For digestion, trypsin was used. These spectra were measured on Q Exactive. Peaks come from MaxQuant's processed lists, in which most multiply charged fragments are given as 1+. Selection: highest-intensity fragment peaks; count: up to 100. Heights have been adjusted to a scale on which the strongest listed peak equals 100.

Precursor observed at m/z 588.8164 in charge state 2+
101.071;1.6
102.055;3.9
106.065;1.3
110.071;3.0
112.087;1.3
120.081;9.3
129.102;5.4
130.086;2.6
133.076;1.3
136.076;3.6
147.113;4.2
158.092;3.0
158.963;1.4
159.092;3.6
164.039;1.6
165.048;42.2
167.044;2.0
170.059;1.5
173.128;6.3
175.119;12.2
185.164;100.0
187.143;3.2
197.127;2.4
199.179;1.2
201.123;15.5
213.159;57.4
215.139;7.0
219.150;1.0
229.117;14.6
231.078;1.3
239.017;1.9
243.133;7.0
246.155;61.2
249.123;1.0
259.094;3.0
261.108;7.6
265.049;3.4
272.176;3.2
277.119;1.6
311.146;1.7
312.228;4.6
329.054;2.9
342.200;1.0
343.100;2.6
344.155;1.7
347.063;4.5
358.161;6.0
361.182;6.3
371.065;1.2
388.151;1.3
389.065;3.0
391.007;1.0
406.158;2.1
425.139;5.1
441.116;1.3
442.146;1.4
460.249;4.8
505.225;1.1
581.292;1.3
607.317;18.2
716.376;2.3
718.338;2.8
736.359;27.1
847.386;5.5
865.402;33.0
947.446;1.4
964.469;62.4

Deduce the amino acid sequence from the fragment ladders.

Neutral precursor mass: 1175.618 Da, from m/z 588.8164 at charge 2+.

Series: y; read from: C-terminus; start: water plus a proton (19.018):
y1 175.119: +156.101 = R
y2 246.155: +71.036 = A
y3 361.182: +115.027 = D
y4 460.249: +99.067 = V
y5 607.317: +147.068 = F
y6 736.359: +129.042 = E
y7 865.402: +129.043 = E
y8 964.469: +99.067 = V
Whole peptide (MH+) minus the last y ion: 212.16 = possibly L/I + V (order not shown)

b series | from N-terminus | start H+ (1.007):
b2 213.159: +212.152 = possibly L/I + V (order not shown)
b3 312.228: +99.069 = V

What the steps support is <gap 212.152>VEEFVDAR; they leave the rest open.

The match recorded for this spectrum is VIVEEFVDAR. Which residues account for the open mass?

Gap 212.152 -> VI (212.152)
The peptide's calculated mass is 1175.619 Da.

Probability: 0.99
Labelled peaks:
185.164  a2
964.469  y8
246.155  y2
213.159  b2
865.402  y7
736.359  y6
607.317  y5
201.123  int(VE-CO)
229.117  int(VE)
175.119  y1
120.081  F immonium
361.182  y3
358.161  int(VEE)
847.386  y7-H2O
460.249  y4
312.228  b3
102.055  E immonium
158.092  y1-NH3
259.094  int(EE)
406.158  int(EEF)
344.155  y3-NH3
277.119  int(EF)
947.446  y8-NH3
388.151  int(EEF-H2O)
112.087  R-NH3 immonium
505.225  int(VEEF)
342.200  int(IVE)
249.123  int(EF-CO)